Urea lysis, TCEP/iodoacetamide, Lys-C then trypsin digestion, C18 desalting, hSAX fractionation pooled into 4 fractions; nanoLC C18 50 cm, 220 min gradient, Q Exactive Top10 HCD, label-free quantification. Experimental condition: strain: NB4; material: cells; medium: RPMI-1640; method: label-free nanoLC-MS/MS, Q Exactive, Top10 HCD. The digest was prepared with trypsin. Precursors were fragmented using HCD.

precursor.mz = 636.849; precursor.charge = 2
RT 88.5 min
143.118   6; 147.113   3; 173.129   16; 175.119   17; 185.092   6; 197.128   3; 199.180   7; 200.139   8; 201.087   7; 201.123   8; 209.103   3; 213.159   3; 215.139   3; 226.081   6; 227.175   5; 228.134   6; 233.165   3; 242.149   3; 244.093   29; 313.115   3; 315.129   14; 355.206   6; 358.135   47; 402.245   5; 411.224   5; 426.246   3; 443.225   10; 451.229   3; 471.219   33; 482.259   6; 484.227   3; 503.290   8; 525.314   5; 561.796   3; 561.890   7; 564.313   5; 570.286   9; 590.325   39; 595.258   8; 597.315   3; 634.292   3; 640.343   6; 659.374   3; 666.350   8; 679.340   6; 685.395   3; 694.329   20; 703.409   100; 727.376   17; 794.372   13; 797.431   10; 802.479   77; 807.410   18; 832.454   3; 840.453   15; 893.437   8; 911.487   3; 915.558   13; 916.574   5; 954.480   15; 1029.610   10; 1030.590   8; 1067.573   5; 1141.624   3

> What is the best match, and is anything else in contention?
[Carbamyl]-AENLVLSTNLR
Confidence in the match: firm, 99%

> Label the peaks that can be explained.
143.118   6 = ?; 147.113   3 = ?; 173.129   16 = internal LS-CO; 175.119   17 = y1; 185.092   6 = ?; 197.128   3 = ?; 199.180   7 = ?; 200.139   8 = internal NL-CO; 201.087   7 = ?; 201.123   8 = internal LS; 209.103   3 = ?; 213.159   3 = internal LV; 215.139   3 = ?; 226.081   6 = b2-H2O; 227.175   5 = ?; 228.134   6 = internal NL; 233.165   3 = ?; 242.149   3 = ?; 244.093   29 = b2; 313.115   3 = ?; 315.129   14 = ?; 355.206   6 = ?; 358.135   47 = b3; 402.245   5 = y3; 411.224   5 = ?; 426.246   3 = ?; 443.225   10 = a4; 451.229   3 = ?; 471.219   33 = b4; 482.259   6 = ?; 484.227   3 = ?; 503.290   8 = y4; 525.314   5 = ?; 561.796   3 = ?; 561.890   7 = ?; 564.313   5 = ?; 570.286   9 = b5; 590.325   39 = y5; 595.258   8 = ?; 597.315   3 = ?; 634.292   3 = ?; 640.343   6 = ?; 659.374   3 = ?; 666.350   8 = b6-NH3; 679.340   6 = ?; 685.395   3 = y6-H2O; 694.329   20 = ?; 703.409   100 = y6; 727.376   17 = ?; 794.372   13 = ?; 797.431   10 = ?; 802.479   77 = y7; 807.410   18 = ?; 832.454   3 = ?; 840.453   15 = ?; 893.437   8 = ?; 911.487   3 = ?; 915.558   13 = y8; 916.574   5 = ?; 954.480   15 = ?; 1029.610   10 = y9; 1030.590   8 = ?; 1067.573   5 = ?; 1141.624   3 = y10-NH3

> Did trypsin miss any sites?
Missed sites: 0.

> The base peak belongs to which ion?
m/z 703.409 is identified as y6, representing the last 6 residues (LSTNLR), charge 1+.